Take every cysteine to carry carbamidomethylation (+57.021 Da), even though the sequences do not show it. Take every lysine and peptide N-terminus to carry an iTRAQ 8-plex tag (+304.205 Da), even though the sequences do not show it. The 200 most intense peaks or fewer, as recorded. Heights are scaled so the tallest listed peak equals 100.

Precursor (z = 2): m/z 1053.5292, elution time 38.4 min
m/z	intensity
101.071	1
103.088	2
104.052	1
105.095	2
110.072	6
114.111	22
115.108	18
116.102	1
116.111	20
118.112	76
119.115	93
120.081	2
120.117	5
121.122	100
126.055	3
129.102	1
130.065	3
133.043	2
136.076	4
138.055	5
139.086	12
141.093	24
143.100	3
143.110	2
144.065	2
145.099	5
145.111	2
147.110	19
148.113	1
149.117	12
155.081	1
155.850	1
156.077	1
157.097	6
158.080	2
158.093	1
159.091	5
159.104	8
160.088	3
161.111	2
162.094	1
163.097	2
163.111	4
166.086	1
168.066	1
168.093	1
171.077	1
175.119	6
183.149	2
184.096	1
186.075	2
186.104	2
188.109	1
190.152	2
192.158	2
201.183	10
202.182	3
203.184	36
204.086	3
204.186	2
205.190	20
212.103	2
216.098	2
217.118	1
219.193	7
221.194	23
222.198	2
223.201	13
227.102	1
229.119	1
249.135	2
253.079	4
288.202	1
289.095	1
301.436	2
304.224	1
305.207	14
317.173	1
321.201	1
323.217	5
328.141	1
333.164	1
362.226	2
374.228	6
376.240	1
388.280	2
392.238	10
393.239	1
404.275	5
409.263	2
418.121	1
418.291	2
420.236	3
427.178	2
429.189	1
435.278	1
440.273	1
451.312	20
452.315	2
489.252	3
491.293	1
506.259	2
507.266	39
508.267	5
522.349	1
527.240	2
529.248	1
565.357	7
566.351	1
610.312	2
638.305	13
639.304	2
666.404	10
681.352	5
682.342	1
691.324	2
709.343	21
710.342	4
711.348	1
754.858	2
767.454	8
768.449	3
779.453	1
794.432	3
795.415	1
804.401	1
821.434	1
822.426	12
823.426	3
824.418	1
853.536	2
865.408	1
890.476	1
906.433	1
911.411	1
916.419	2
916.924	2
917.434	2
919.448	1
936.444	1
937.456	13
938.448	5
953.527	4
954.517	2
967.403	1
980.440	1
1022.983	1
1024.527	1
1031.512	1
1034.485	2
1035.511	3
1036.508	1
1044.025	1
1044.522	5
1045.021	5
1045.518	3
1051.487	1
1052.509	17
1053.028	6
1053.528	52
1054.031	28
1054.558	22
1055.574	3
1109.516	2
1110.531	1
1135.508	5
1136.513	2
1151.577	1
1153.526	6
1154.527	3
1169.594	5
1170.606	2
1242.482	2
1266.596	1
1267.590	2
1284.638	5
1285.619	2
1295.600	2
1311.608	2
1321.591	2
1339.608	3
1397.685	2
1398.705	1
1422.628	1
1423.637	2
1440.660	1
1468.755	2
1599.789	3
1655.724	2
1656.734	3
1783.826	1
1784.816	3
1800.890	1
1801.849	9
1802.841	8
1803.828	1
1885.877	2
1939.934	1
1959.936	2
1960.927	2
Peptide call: SDMAIDDTWTTNK
Confidence: confident, 99%
Chemical formula: C76[13C]14H144N22[15N]2O31S | Calculated mass: 2105.0560 Da | Mass error: -5.8 ppm | Intensity explained: 58% | Taxon: Penaeus vannamei | Peptide ends: one end was not made by the enzyme | Residues the ladder does not order: D7-T8
Fragment matches: 104.052 Imm-M, 114.111 reporter, 115.108 reporter, 116.102 reporter, 116.111 reporter, 118.112 reporter, 119.115 reporter, 120.117 reporter, 121.122 reporter, 159.091 Imm-W, 392.238 b1, 393.239 b1 M+1, 451.312 y1, 452.315 y1 M+1, 489.252 b2-H2O, 507.266 b2, 508.267 b2 M+1, 565.357 y2, 610.312 a3, 638.305 b3, 639.304 b3 M+1, 666.404 y3, 681.352 a4, 691.324 b4-H2O, 709.343 b4, 710.342 b4 M+1, 711.348 b4 M+2, 767.454 y4, 794.432 a5, 804.401 b5-H2O, 822.426 b5, 823.426 b5 M+1, 919.448 b6-H2O, 937.456 b6, 953.527 y5, 1034.485 b7-H2O, 1044.522 prec-H2O^2+, 1045.021 prec-H2O^2+ M+1, 1045.518 prec-H2O^2+ M+2, 1053.528 prec^2+, 1054.031 prec^2+ M+1, 1135.508 b8-H2O, 1136.513 b8-H2O M+1, 1151.577 y7-H2O, 1153.526 b8, 1154.527 b8 M+1, 1169.594 y7, 1170.606 y7 M+1, 1266.596 y8-H2O, 1267.590 y8-NH3, 1284.638 y8, 1311.608 a9, 1321.591 b9-H2O, 1339.608 b9, 1397.685 y9, 1422.628 b10-H2O, 1423.637 b10-H2O M+1, 1440.660 b10, 1468.755 y10, 1599.789 y11, 1655.724 b12, 1656.734 b12 M+1

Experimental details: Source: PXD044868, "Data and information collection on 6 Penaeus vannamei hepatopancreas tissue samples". This one is from Penaeus vannamei. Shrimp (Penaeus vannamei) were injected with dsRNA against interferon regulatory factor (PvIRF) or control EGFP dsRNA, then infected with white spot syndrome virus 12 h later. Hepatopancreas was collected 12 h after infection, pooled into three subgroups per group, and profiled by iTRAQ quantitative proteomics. Protease: trypsin. Instrument: Q Exactive HF.